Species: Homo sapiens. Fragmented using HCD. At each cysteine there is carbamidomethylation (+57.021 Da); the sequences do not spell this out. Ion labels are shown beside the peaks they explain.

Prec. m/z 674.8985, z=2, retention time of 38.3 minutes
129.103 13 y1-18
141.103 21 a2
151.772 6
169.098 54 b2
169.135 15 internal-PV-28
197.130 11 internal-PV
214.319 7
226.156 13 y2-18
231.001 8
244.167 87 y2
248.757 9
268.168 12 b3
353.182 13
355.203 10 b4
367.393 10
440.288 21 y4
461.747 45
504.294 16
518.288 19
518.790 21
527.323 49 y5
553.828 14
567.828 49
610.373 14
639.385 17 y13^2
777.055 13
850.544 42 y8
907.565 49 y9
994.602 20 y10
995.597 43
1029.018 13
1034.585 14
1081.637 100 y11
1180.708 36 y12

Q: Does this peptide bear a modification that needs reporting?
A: No, there is none to report.

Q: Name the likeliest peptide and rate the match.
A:
#1 APVSSGPLLSPVPK - 99%

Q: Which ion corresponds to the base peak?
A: Ion y11 is the peak at m/z 1081.637: the last 11 residues (SSGPLLSPVPK), charge 1+.

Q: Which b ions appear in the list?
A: b2, b3 and b4.